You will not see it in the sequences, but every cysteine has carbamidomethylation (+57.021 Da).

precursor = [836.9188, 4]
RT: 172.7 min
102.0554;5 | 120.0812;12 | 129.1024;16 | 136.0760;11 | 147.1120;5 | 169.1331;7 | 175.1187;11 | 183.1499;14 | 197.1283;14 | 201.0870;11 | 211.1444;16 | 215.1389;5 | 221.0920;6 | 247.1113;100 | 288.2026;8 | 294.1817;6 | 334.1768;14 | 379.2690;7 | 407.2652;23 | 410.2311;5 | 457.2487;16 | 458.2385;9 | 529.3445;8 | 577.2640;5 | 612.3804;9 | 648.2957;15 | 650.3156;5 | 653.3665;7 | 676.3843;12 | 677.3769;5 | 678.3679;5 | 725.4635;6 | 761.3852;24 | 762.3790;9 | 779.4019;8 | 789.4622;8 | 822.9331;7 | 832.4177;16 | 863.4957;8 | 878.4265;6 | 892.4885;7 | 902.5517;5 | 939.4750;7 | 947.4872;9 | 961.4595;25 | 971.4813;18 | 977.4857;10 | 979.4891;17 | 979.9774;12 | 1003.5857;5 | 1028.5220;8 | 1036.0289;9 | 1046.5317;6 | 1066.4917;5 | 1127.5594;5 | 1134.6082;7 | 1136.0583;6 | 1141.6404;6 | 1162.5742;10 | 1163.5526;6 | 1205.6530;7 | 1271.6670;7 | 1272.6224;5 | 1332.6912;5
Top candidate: KAFDDAIAELDTLNEDSYKDSTLIM[Oxidation]QLLR (confidence 0.99)
PTMs: oxidation on M25
Error: -1.0 ppm
Intensity explained: 32%
Bond coverage: 15 of 28
Order taken from the database: K1-D5, D11-L13, N14-K19, D20-S21, Q26-L27
Peak annotations:
102.0554 imm(E)
120.0812 imm(F)
136.0760 imm(Y)
175.1187 y1
288.2026 y2
529.3445 y4
577.2640 b5
612.3804 y5-CH4SO
648.2957 b6
676.3843 y5
725.4635 y6-CH4SO
761.3852 b7
789.4622 y6
832.4177 b8
902.5517 y7
961.4595 b9
971.4813 y16^2
1003.5857 y8
1136.0583 y19^2
1205.6530 y10

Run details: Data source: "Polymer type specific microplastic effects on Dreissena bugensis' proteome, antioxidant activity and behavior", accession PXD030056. The specimen is from Dreissena rostriformis bugensis. Recorded for this sample: material: digestive gland. Enzyme used for proteolysis: trypsin. MS instrument: Q Exactive HF-X.